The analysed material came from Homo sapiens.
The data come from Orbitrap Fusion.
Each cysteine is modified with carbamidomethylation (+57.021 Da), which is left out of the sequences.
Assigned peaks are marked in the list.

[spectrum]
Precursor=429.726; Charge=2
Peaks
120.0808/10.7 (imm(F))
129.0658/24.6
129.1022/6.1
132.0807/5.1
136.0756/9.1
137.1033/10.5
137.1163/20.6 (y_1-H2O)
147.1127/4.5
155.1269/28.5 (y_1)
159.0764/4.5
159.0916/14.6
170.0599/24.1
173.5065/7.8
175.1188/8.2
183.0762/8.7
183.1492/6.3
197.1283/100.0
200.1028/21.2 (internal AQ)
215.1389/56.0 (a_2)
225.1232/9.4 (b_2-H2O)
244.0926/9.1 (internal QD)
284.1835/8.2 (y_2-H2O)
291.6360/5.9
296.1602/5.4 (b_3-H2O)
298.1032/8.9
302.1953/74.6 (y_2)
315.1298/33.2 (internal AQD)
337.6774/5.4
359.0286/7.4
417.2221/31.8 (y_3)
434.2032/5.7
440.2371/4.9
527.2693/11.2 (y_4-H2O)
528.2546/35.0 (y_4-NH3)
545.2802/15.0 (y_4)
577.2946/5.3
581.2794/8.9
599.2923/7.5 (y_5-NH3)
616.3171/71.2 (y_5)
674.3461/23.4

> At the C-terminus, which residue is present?
Lysine, written K.

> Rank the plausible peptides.
  EIAQDFK[+8.0142] | 0.99

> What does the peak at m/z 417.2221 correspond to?
Ion y_3 is the peak at m/z 417.2221: the last 3 residues (DFK), charge 1+.

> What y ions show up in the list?
y1, y2, y3, y4 and y5.

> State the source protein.
Histone H3.3 (H3-3A, P84243), residues 74 to 80; number of other genes with the same peptide: 3.